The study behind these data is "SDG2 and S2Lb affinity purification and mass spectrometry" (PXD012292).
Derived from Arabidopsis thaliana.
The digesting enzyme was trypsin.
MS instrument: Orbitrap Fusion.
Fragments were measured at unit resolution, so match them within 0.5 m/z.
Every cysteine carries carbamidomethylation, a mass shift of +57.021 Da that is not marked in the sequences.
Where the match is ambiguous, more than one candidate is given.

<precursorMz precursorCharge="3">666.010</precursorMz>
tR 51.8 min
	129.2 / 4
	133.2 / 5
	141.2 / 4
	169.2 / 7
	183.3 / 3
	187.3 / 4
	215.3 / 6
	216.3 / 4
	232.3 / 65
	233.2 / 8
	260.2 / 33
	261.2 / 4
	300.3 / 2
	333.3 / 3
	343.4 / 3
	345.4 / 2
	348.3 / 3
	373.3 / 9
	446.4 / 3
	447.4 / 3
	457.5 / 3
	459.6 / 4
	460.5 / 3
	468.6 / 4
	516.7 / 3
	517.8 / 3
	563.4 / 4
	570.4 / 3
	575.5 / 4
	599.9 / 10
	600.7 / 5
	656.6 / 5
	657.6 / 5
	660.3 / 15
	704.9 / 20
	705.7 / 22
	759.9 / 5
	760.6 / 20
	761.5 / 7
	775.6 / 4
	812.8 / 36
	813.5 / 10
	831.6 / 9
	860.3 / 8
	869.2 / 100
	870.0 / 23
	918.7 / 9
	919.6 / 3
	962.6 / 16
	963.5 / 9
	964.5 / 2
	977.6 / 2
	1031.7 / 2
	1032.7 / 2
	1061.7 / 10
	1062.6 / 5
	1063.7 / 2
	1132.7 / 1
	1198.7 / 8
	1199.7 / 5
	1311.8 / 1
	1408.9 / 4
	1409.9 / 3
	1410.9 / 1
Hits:
* CVLSQPIHVMAGQEITGR, probability 99%
Elemental formula: C84H142N26O26S2 | Matched intensity: 72% | Cleavages seen: 14 of 17 | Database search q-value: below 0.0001 | Precursor neutral mass: 1995.008 Da | Stretches of unproven order: S4-Q5, G12-Q13, G17-R18
Annotation: {"133.2": "a1", "215.3": "y2-NH3", "232.3": "y2", "260.2": "b2", "333.3": "y3", "345.4": "a3", "373.3": "b3", "446.4": "y4", "570.4": "b5-H2O", "575.5": "y5", "599.9": "y11 2+", "656.6": "y12 2+", "660.3": "precursor-H2O 3+", "704.9": "y13 2+", "760.6": "y7", "761.5": "y7 M+1", "812.8": "y15 2+", "831.6": "y8", "869.2": "y16 2+", "918.7": "y17 2+", "962.6": "y9", "963.5": "y9 M+1", "1061.7": "y10", "1062.6": "y10 M+1", "1198.7": "y11", "1199.7": "y11 M+1", "1311.8": "y12", "1408.9": "y13", "1409.9": "y13 M+1"}